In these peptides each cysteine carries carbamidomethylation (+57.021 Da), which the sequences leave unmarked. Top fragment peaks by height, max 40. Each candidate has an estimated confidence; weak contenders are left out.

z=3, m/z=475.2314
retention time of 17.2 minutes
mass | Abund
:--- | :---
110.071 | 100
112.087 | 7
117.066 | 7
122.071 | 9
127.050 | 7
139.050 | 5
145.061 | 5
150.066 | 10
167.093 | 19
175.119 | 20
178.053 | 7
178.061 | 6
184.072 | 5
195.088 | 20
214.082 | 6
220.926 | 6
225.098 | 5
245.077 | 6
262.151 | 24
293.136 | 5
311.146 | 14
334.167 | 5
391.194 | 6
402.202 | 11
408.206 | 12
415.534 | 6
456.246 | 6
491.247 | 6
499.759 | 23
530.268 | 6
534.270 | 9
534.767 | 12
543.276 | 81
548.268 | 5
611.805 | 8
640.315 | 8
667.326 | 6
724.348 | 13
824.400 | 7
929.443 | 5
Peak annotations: 110.071 = immonium H, 543.276 = y10²⁺, 262.151 = y2, 499.759 = y9²⁺, 195.088 = GH internal, 175.119 = y1, 167.093 = GH-CO internal, 724.348 = y6-NH3, 408.206 = y11³⁺, 534.767 = y10-NH3²⁺, 534.270 = y10-H2O²⁺, 640.315 = y12²⁺, 611.805 = y11²⁺, 117.066 = a2, 112.087 = immonium R-NH3, 127.050 = b2-H2O, 491.247 = y9-NH3²⁺, 456.246 = y8²⁺, 530.268 = y4-NH3, 391.194 = y3, 667.326 = y5-NH3, 145.061 = b2, 334.167 = y5-NH3²⁺, 225.098 = HS internal, 184.072 = b3-H2O
First choice: GSGHSSGLGHRESR (0.99)
Theoretical neutral mass: 1422.6712 Da
Error: +0.8 ppm
Matched intensity: 79%
Bonds covered: 8 of 13
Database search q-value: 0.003
Species: Homo sapiens
Peptide ends: one end was not made by the enzyme
Residues the ladder does not order: G1-S2, G7-R11

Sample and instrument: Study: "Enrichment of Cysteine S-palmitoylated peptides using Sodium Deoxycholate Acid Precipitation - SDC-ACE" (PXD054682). The study covers Acyrthosiphon pisum and Mus musculus. The sample: material: tissue membrane protein fraction (pooled TMT mix of six tissues); tmt channels: kidney, heart, brain, liver, brown adipose tissue, white adipose tissue (2 replicates each), tissue mixture; extract: SDC-ACE enriched de-palmitoylated peptides; method: TMTpro labelling, high pH RP fractionation, Orbitrap Exploris 480, HCD; fraction: high pH fraction 01. Peptides were generated by digestion with trypsin. Acquired with HCD fragmentation.